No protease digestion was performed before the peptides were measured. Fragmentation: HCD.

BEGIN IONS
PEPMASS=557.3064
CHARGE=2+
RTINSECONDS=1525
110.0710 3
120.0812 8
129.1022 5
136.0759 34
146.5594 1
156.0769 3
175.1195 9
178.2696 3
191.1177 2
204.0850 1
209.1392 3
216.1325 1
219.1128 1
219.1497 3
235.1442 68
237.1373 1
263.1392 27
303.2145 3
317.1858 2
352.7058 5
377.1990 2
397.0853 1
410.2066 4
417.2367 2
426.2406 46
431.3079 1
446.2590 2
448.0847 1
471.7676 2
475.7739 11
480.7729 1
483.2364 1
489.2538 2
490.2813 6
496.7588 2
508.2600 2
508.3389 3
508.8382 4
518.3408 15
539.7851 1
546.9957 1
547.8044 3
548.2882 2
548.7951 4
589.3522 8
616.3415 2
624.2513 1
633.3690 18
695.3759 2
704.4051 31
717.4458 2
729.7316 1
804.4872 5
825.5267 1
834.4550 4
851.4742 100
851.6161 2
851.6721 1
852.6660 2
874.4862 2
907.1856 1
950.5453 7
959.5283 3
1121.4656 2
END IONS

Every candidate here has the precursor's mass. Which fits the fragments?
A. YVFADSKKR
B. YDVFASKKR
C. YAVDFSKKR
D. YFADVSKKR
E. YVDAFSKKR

The answer is A.

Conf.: very high
Annotation: 120.0812 immonium F, 136.0759 immonium Y, 175.1195 y1, 191.1177 internal FA-CO, 216.1325 internal SK, 219.1128 internal FA, 235.1442 a2, 263.1392 b2, 303.2145 y2, 317.1858 y5^2, 352.7058 y6^2, 410.2066 b3, 417.2367 y7-H2O^2, 426.2406 y7^2, 431.3079 y3, 475.7739 y8^2, 518.3408 y4, 548.7951 prec-NH3^2, 616.3415 y5-NH3, 633.3690 y5, 704.4051 y6, 834.4550 y7-NH3, 851.4742 y7, 950.5453 y8